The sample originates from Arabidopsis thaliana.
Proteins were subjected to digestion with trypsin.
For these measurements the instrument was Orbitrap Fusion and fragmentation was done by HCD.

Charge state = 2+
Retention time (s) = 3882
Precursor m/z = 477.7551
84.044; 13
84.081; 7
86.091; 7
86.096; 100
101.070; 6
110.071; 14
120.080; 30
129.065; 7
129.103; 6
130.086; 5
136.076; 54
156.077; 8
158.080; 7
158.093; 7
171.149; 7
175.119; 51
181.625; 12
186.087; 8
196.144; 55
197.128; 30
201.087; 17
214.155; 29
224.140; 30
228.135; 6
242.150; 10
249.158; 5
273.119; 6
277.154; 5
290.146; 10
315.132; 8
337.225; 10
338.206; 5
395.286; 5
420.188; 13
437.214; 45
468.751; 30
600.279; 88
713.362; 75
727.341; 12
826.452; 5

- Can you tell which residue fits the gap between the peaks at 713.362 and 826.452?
  gap=113.090; residue=leucine or isoleucine (L/I); residue mass=113.084

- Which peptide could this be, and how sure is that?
  QLLYFDR (prob. 99%)

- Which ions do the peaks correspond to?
  84.044 [immonium Q-NH3] | 86.096 [immonium L/I] | 101.070 [a1] | 120.080 [immonium F] | 136.076 [immonium Y] | 158.093 [y1-NH3] | 175.119 [y1] | 214.155 [a2] | 224.140 [b2-H2O] | 242.150 [b2] | 249.158 [internal LY-CO] | 273.119 [y2-NH3] | 277.154 [internal LY] | 290.146 [y2] | 337.225 [b3-H2O] | 338.206 [b3-NH3] | 420.188 [y3-NH3] | 437.214 [y3] | 468.751 [precursor-H2O++] | 600.279 [y4] | 713.362 [y5] | 826.452 [y6]

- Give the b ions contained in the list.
  b2.